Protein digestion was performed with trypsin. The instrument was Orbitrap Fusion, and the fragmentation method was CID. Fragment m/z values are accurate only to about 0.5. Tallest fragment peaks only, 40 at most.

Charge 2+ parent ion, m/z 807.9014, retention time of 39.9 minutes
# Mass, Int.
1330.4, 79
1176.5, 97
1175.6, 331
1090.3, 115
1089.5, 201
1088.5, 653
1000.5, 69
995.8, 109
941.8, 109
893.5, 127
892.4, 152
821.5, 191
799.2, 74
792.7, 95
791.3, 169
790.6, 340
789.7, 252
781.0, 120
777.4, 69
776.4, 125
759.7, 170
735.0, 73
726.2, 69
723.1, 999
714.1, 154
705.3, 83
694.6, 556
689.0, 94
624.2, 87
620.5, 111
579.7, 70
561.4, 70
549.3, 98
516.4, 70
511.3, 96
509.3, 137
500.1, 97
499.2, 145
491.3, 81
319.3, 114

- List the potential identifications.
  GLGPDSPVASNATESGR
Estimated probability: 99%

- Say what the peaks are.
  y3 (319.3); a6 (499.2); b6-H2O (509.3); y5 (549.3); y6 (620.5); b7 (624.2); y14²⁺ (694.6); b8-H2O (705.3); y15-H2O²⁺ (714.1); y15²⁺ (723.1); b9-H2O (776.4); b9-H2O isotope (777.4); precursor-H2O²⁺ (799.2); y8 (821.5); y9 (892.4); y11 (1088.5); y11 isotope (1089.5); y12 (1175.6); y12 isotope (1176.5)